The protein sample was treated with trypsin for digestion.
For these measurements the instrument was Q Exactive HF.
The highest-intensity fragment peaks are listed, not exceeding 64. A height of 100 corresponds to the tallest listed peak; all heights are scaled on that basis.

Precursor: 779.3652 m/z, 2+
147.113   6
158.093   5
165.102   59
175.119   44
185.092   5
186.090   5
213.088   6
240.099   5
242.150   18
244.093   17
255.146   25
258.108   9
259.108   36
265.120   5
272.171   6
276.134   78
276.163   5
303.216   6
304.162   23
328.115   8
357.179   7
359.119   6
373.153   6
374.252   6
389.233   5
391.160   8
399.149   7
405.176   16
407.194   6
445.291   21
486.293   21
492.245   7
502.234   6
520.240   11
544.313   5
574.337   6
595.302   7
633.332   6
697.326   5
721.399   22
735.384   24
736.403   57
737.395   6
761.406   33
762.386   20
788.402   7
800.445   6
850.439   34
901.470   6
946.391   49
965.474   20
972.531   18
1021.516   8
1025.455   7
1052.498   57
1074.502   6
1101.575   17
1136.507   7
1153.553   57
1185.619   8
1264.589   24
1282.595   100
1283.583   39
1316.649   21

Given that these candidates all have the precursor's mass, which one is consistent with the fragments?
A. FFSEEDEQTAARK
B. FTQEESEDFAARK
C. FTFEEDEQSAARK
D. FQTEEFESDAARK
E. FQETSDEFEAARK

E, i.e. FQETSDEFEAARK. Matching b and y ions: 4 for A, 5 for B, 4 for C, 7 for D and 13 for E.

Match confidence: 0.99
Assigned peaks: 1282.595 -> y11, 276.134 -> b2, 1052.498 -> y9, 1153.553 -> y10, 259.108 -> b2-NH3, 850.439 -> y7, 1264.589 -> y11-H2O, 721.399 -> y6, 445.291 -> y4, 965.474 -> y8, 405.176 -> b3, 258.108 -> int(QE), 1136.507 -> y10-NH3, 574.337 -> y5, 374.252 -> y3, 303.216 -> y2, 147.113 -> y1, 240.099 -> int(QE-H2O), 697.326 -> y12-NH3++